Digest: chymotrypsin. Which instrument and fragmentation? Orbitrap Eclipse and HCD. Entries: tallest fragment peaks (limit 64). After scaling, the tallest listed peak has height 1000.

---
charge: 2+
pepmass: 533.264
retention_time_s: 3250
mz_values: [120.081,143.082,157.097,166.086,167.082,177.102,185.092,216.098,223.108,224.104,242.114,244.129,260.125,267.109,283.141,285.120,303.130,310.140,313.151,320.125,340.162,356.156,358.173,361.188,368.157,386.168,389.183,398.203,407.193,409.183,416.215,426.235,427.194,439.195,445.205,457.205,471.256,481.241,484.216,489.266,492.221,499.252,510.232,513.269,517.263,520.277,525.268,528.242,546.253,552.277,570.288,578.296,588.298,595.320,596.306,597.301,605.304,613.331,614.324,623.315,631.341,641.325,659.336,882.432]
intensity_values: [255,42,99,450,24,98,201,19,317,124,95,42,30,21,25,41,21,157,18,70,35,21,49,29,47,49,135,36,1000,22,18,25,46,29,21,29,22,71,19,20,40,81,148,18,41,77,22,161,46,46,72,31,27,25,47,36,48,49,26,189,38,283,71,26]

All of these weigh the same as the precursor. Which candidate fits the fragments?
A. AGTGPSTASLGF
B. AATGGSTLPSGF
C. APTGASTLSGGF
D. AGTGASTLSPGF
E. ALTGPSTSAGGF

AATGGSTLPSGF, listed as B.

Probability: 0.99
Fragment matches: Imm-F at 120.081 | b2 at 143.082 | internal PS-CO at 157.097 | y1 at 166.086 | internal PS-H2O at 167.082 | internal PS at 185.092 | internal TGG at 216.098 | y2 at 223.108 | internal PSG-H2O at 224.104 | internal PSG at 242.114 | b3 at 244.129 | b4-H2O at 283.141 | internal TGGS at 303.130 | y3 at 310.140 | b5-H2O at 340.162 | b5 at 358.173 | y4-H2O at 389.183 | y4 at 407.193 | b6-H2O at 427.194 | b6 at 445.205 | y5 at 520.277 | b7-H2O at 528.242 | b7 at 546.253 | a8 at 631.341 | b8-H2O at 641.325 | b8 at 659.336 | b11-H2O at 882.432